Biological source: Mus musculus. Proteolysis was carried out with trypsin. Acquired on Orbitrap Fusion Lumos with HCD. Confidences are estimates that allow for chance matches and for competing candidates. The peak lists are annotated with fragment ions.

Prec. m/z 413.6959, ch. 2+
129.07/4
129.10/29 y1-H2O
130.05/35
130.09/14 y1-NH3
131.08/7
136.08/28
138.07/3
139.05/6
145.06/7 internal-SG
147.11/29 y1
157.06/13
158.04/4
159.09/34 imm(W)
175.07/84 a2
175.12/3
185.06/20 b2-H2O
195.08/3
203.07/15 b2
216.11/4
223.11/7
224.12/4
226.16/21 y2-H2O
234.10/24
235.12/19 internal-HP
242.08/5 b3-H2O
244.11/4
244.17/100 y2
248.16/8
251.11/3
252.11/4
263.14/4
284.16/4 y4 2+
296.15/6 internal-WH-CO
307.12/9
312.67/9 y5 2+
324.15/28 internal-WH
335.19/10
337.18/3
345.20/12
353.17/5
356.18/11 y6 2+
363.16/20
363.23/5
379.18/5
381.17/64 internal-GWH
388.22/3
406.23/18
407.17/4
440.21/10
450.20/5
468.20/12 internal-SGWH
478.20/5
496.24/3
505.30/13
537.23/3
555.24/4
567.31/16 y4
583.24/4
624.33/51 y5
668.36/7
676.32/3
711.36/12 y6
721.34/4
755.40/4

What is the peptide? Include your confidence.
DSGWHPK (probable)